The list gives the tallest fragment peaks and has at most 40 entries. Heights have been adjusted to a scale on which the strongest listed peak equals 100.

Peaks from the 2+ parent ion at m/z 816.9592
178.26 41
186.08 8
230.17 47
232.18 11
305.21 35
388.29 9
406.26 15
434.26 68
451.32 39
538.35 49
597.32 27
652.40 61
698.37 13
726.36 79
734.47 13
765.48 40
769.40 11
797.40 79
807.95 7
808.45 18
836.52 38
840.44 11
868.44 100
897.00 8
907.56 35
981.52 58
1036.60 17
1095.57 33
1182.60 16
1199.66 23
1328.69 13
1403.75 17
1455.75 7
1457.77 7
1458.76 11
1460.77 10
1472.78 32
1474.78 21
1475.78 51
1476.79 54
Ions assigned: y1 (451.32); y2 (538.35); y3 (652.40); y4 (765.48); y5 (836.52); y6 (907.56); y7 (1036.60); y8 (1199.66); b1 (434.26); b2 (597.32); b3 (726.36); b4 (797.40); b5 (868.44); b6 (981.52); b7 (1095.57); b8 (1182.60); a1 (406.26); a3 (698.37); a4 (769.40); a5 (840.44); p-H2O(2+) (807.95); p-NH3(2+) (808.45); intact tag (305.21)
Peptide: [TMTpro]-EYEAALNSK[TMTpro] (prob. 99%)
Modified residues: a TMTpro tag on the N-terminus and a TMTpro tag on K9; Chemical formula: C60[13C]14H119N13[15N]4O23; Calculated monoisotopic mass: 1631.9016 Da; Mass error: +1.4 ppm; Matched intensity: 71%; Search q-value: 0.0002; From protein: Lamin-B1 (Lmnb1, P14733); Organism: Mus musculus; Stretches of unproven order: none

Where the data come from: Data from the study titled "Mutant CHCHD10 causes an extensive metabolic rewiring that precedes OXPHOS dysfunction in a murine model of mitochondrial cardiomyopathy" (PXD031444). Sample origin: Mus musculus. Proteolysis was carried out with trypsin. Instrument and fragmentation method: Orbitrap Fusion Lumos, HCD.